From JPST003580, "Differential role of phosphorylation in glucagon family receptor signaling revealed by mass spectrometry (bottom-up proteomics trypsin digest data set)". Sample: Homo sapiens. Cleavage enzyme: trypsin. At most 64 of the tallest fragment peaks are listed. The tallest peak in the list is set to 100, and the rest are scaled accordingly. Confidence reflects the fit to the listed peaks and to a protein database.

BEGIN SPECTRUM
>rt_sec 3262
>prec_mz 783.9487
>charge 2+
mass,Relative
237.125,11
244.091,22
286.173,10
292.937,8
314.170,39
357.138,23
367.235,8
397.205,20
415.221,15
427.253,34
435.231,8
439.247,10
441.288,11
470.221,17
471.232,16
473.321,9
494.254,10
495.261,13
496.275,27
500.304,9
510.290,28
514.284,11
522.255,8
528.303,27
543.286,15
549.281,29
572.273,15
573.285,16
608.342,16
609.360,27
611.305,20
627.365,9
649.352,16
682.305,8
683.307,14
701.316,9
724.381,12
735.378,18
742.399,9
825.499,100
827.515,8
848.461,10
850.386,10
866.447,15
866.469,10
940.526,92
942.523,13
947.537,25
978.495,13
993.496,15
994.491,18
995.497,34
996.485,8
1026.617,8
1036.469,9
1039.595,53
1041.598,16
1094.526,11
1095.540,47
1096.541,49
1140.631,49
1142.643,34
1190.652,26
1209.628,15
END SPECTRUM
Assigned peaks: y8 = 825.499; y9 +D = 940.526; y10 +V = 1039.595; y11 +T = 1140.631; b3 +LAE = 314.170; b4 +L = 427.253; b5 +T = 528.303; b6 +V = 627.365; b7 +D = 742.399; b5-H2O = 510.290; b6-H2O = 609.360; b7-H2O = 724.381; b12-H2O = 1190.652; a3 = 286.173; a5 = 500.304; int(AELT) = 415.221
Proposed peptide: LAELTVDPQGALAIR, 0.90
Modifications: none | Elemental formula: C69H119N19O22 | Precursor mass error: +3.3 ppm | Species: Homo sapiens | Precursor neutral mass: 1565.883 Da | Peptide ends: one end was not made by the enzyme